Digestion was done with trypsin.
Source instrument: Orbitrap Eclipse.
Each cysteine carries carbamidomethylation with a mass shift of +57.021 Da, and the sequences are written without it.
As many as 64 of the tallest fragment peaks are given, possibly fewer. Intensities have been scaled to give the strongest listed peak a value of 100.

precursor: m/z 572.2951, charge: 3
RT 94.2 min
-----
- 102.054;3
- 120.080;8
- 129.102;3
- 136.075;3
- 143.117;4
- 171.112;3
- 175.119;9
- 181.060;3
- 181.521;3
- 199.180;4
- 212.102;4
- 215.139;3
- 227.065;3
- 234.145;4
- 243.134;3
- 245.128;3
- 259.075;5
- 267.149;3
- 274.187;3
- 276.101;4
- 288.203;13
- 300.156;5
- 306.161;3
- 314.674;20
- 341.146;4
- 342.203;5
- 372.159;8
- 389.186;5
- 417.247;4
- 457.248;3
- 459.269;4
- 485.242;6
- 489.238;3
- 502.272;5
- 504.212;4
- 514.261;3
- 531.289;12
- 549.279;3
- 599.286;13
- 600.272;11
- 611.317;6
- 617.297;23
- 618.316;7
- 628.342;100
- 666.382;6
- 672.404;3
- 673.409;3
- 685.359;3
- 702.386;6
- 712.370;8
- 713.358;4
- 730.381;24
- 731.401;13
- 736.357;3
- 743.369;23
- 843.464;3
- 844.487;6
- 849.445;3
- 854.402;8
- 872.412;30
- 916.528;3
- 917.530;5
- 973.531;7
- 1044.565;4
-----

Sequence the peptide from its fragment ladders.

The precursor ion at m/z 572.2951 carries charge 3+, so its neutral mass is 1713.863 Da.

y series, read from the C-terminus, starting from water plus a proton (19.018):
y1 175.119: +156.101 = R
y2 288.203: +113.084 = L/I
y3 417.247: +129.044 = E
y4 531.289: +114.042 = N
y5 628.342: +97.053 = P
y6 743.369: +115.027 = D
y7 872.412: +129.043 = E
Mass difference, last y ion to MH+: 842.46 = a gap of unknown composition

b ladder as read from the N-terminus, with a proton (1.007) as the base:
b2 276.101: +275.094 = a gap that fits M(+15.99) + Q (order open)
b3 389.186: +113.085 = L/I
b4 502.272: +113.086 = L/I
b5 617.297: +115.025 = D
b6 730.381: +113.084 = L/I
b7 843.464: +113.083 = L/I

Putting the steps together: (275.094 Da)LLDLLEDPNELR. This is not a full sequence. Any L could be I.

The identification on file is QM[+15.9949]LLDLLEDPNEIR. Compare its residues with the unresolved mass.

QM[+15.9949] accounts for the 275.094 gap (calc. 275.094).
The whole peptide comes to 1713.861 Da, against 1713.863 measured.

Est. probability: 0.99
Peak identities: y1+ = 175.119, y2+ = 288.203, y3+ = 417.247, y4+ = 531.289, y5+ = 628.342, y5++ = 314.674, y6+ = 743.369, y7+ = 872.412, b2+ = 276.101, b3+ = 389.186, b4+ = 502.272, b5+ = 617.297, b6+ = 730.381, b7+ = 843.464, y4-NH3+ = 514.261, y5-NH3+ = 611.317, y5-NH3++ = 306.161, y7-H2O+ = 854.402, b2-CH4SO+ = 212.102, b2-NH3+ = 259.075, b3-NH3+ = 372.159, b4-NH3+ = 485.242, b5-H2O+ = 599.286, b5-NH3+ = 600.272, b6-CH4SO+ = 666.382, b6-H2O+ = 712.370, b6-NH3+ = 713.358, a6+ = 702.386, int(LE-CO) = 215.139, int(LE) = 243.134, int(PNE) = 341.146, int(LLD) = 342.203, int(M[+15.9949]LLD) = 489.238, imm E = 102.054